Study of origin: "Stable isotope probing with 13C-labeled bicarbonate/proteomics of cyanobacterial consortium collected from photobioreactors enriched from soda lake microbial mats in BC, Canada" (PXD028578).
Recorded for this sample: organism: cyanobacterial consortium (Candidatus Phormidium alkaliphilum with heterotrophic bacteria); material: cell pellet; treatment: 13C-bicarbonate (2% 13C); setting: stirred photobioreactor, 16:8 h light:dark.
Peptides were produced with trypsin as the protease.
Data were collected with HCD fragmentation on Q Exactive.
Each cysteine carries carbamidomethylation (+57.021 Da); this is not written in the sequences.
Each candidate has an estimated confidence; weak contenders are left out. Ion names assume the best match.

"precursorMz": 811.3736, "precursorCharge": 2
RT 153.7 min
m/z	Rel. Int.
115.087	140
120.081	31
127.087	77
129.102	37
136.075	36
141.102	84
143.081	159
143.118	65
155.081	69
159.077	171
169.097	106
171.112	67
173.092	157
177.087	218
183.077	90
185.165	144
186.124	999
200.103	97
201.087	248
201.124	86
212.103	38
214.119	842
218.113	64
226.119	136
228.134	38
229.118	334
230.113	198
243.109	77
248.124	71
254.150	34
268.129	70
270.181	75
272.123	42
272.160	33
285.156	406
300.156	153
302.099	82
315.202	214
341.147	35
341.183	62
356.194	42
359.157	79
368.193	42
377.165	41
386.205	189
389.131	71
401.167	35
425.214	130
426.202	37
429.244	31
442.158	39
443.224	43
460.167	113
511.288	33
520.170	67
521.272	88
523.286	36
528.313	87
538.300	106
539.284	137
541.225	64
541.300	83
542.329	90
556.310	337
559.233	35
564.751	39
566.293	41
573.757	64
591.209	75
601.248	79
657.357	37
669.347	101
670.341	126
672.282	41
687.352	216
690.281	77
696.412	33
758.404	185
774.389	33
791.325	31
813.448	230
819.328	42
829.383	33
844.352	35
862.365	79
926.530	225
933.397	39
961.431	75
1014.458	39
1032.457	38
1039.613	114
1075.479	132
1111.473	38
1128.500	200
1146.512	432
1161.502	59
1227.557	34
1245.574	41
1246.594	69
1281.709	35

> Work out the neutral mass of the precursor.
1620.733 Da, calculated as (m/z − 1.00728) × 2.

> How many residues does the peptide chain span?
It has 17 residues.

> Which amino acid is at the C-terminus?
The residue is serine (S).

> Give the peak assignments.
| m/z | ion |
|---|---|
| 177.09 | y2 |
| 248.12 | y3 |
| 377.17 | y4 |
| 214.12 | b2 |
| 285.16 | b3 |
| 386.21 | b4 |
| 443.22 | b5 |
| 556.31 | b6 |
| 687.35 | b7 |
| 774.39 | b8 |
| 1075.48 | b11 |
| 1146.51 | b12 |
| 1245.57 | b13 |
| 159.08 | y2-H2O |
| 230.11 | y3-H2O |
| 359.16 | y4-H2O |
| 1161.50 | y12-H2O |
| 268.13 | b3-NH3 |
| 368.19 | b4-H2O |
| 425.21 | b5-H2O |
| 426.20 | b5-NH3 |
| 538.30 | b6-H2O |
| 539.28 | b6-NH3 |
| 669.35 | b7-H2O |
| 1128.50 | b12-H2O |
| 1227.56 | b13-H2O |
| 186.12 | a2 |
| 528.31 | a6 |
| 115.09 | internal AA-CO |
| 143.08 | internal AA |
| 143.12 | internal VA-CO |
| 155.08 | internal AT-H2O |
| 171.11 | internal VA |
| 173.09 | internal AT |
| 183.08 | internal EA-H2O |
| 201.09 | internal EA |
| 201.12 | internal VE-CO |
| 229.12 | internal VE |
| 254.15 | internal VAT-H2O |
| 272.12 | internal EAA |
| 272.16 | internal VAT |
| 300.16 | internal AVE |
| 302.10 | internal ADD |
| 389.13 | internal SADD |
| 401.17 | internal DDAV |

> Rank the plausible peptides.
NVATGLMSADDAVEAAS - high

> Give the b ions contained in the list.
b2, b3, b4, b5, b6, b7, b8, b11, b12 and b13.